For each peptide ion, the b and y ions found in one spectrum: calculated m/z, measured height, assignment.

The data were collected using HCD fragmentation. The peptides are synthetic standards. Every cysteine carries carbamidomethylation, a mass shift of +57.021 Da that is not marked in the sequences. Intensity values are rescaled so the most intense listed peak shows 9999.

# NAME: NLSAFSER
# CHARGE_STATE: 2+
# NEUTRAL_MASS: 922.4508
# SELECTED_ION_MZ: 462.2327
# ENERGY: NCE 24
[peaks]
175.12 (127) y1
228.13 (2494) b2
269.63 (22) y4++
304.16 (57) y2
305.15 (15) y5++
315.17 (274) b3
386.20 (24) b4
391.19 (462) y3
405.21 (147) y7++
538.26 (1245) y4
609.30 (2091) y5
696.33 (9999) y6
809.42 (165) y7

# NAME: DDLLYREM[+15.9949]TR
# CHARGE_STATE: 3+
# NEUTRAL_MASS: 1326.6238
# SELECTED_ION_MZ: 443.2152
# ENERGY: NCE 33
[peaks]
175.12 (3979) y1
231.06 (3442) b2
276.17 (388) y2
344.15 (1027) b3
354.68 (927) y5++
423.20 (202) y3
436.21 (8442) y6++
457.23 (283) b4
492.75 (9999) y7++
549.29 (5327) y8++
552.24 (539) y4
606.81 (555) y9++

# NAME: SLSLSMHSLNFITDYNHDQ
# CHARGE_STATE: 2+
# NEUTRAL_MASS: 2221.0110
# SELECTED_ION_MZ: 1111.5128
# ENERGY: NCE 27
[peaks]
288.16 (1071) b3
399.16 (4729) y3
513.21 (3603) y4
676.27 (4216) y5
756.37 (4199) b7
791.30 (1378) y6
802.36 (2546) y13++
843.40 (2705) b8
892.34 (6191) y7
911.40 (3073) y15++
956.49 (1126) b9
967.94 (824) y16++
980.96 (3952) b17++
1005.43 (3015) y8
1011.45 (5141) y17++
1038.48 (9999) b18++
1070.53 (2348) b10
1152.50 (2182) y9
1217.60 (2912) b11
1266.54 (3840) y10
1330.68 (5082) b12
1466.65 (2512) y12
1546.76 (1372) b14
1603.71 (1138) y13

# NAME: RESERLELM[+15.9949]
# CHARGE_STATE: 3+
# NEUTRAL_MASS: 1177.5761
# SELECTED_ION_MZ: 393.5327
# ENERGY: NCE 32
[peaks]
166.05 (4299) y1
279.14 (172) y2
286.15 (475) b2
329.67 (3381) b5++
373.18 (389) b3
386.21 (1448) b6++
450.73 (9999) b7++
502.23 (629) b4
507.27 (759) b8++
900.45 (106) b7